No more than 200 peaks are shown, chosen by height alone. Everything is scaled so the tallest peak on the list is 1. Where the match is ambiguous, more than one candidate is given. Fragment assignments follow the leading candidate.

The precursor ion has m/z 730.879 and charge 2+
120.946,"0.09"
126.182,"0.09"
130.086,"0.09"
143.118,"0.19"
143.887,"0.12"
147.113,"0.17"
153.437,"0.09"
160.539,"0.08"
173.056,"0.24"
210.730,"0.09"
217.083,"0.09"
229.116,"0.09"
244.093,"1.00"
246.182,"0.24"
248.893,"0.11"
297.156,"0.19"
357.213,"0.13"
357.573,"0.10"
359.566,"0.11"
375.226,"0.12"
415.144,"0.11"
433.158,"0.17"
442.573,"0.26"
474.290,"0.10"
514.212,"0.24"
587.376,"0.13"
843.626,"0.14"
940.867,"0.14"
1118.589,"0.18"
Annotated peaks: 147.11 -> y1 +K, 246.18 -> y2 +V, 375.23 -> y3 +E, 474.29 -> y4 +V, 587.38 -> y5 +L, 1118.59 -> y10, 173.06 -> b2 +GD, 244.09 -> b3 +A, 130.09 -> y1-NH3, 357.21 -> y3-H2O, 217.08 -> DT internal, 229.12 -> VE internal, 433.16 -> DTDT internal
Candidate peptides:
* GDAVDTDTVLVEVK: very high
Mods: none
Calculated mass: 1459.7406 Da
Intensity explained: 56%
Backbone bonds with an ion: 8 of 13
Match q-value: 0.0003
Observed mass: 1459.743 Da

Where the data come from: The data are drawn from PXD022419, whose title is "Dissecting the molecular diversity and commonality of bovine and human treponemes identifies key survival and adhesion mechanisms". The sample: material: cell pellet. enzyme=trypsin. Analysis was carried out on Q Exactive.